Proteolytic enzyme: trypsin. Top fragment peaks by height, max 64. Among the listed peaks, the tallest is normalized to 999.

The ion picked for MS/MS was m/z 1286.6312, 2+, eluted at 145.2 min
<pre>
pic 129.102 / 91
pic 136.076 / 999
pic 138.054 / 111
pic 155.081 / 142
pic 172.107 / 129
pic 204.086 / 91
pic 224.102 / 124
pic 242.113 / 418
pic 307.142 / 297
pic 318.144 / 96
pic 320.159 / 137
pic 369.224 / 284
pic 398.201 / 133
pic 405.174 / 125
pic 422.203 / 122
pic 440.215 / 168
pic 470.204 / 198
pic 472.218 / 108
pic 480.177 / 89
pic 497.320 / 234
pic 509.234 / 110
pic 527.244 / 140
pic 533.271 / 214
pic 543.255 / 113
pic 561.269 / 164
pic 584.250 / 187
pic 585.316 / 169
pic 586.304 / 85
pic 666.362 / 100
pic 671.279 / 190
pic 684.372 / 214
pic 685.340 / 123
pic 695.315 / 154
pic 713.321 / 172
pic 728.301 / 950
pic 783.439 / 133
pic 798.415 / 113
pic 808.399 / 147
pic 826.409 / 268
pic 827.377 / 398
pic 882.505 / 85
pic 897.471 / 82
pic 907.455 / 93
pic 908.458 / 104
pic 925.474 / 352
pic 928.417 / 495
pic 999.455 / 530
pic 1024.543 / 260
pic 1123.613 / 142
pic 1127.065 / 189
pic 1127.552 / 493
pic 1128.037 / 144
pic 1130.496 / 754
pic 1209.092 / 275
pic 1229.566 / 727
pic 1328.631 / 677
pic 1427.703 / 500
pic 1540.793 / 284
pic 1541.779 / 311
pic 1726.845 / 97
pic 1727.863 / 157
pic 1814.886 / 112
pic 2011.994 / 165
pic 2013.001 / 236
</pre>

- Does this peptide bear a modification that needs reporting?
  Yes, record carbamidomethylation on C23.

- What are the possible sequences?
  {"GVYPGSPTSWLVVVMATVGSNYC(+57.02)K": 0.99}

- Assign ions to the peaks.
  129.102 -> a2 | 136.076 -> Y immonium | 155.081 -> internal PG | 224.102 -> internal PGS-18 | 242.113 -> internal PGS | 307.142 -> y2 | 318.144 -> internal YPG | 320.159 -> b3 | 405.174 -> internal YPGS | 440.215 -> internal PGSPT | 470.204 -> y3 | 472.218 -> internal PTSW | 527.244 -> internal PGSPTS | 533.271 -> a6 | 543.255 -> b6-18 | 561.269 -> b6 | 584.250 -> y4 | 671.279 -> y5 | 684.372 -> internal PTSWLV | 728.301 -> y6 | 827.377 -> y7 | 907.455 -> y16^2+ | 928.417 -> y8 | 999.455 -> y9 | 1127.065 -> y21^2+ | 1127.552 -> b11-18 | 1130.496 -> y10 | 1229.566 -> y11 | 1328.631 -> y12 | 1427.703 -> y13 | 1540.793 -> y14 | 1726.845 -> y15 | 1727.863 -> b17-18 | 2011.994 -> y18 | 2013.001 -> y18 13C